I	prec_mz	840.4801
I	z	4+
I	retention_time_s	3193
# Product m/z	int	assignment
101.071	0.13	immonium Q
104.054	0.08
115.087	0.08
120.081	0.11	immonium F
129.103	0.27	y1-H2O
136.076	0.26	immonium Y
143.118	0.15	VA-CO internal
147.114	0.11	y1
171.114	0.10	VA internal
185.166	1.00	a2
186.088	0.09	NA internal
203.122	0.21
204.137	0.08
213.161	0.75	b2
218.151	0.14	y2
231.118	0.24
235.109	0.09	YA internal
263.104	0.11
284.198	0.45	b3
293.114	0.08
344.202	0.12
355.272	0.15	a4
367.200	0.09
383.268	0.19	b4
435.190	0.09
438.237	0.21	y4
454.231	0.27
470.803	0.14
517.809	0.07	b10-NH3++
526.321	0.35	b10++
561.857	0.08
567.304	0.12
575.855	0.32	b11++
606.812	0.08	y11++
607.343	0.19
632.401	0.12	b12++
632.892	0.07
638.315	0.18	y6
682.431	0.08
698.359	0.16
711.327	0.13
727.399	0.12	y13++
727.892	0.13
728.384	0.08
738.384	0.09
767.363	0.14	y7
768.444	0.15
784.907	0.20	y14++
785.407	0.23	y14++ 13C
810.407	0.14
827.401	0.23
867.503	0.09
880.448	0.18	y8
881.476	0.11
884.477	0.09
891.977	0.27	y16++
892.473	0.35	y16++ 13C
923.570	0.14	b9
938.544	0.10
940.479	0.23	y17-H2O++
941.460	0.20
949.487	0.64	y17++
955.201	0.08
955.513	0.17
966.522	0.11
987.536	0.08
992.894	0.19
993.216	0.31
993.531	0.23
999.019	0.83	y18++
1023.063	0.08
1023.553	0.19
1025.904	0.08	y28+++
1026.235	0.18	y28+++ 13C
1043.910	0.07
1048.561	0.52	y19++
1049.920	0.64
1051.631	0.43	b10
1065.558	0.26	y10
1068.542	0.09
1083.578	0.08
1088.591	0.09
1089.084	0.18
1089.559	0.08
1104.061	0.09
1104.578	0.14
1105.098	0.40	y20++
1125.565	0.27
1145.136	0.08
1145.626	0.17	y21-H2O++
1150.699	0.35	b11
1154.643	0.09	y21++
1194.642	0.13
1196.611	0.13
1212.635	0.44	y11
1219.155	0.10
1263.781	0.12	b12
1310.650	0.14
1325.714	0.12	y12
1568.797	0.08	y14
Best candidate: LVAVLNANKQVLVVDTLDQIFGKLEAEGYAK
Assignment confidence: very strong
Modified residues: none; Formula: C153H252N38O46; Theoretical neutral mass: 3357.8548 Da; Mass error: +10.9 ppm; Share of listed intensity explained: 61%; Cleavages seen: 21 of 30; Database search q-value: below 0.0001; Source protein: Small ribosomal subunit protein eS24 (rps24e, P61193); Protein positions: 39-69; Protein's organism: Methanococcus maripaludis; Order not fixed by the main ion series: L1-V2, L5-K9, T16-L17, G22-K23, A26-E27, G28-Y29
Likely co-fragmented peptide: AAYEYLVMLGVNAGQLEMISYGK (3+, m/z 840.75): y2 (204.137); y3 (367.200); b4 (435.190); y4 (454.231); y6 (698.359); b7 (810.407); y7 (827.401); y9 (1068.542); y10 (1125.565); y11 (1196.611); y12 (1310.650)

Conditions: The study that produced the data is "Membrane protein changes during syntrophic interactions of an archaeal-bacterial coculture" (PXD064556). Species in the dataset: Nitratidesulfovibrio vulgaris str. Hildenborough and Methanococcus maripaludis S2. The proteins had been digested by trypsin. MS instrument: Orbitrap Exploris 480 | fragmentation: HCD.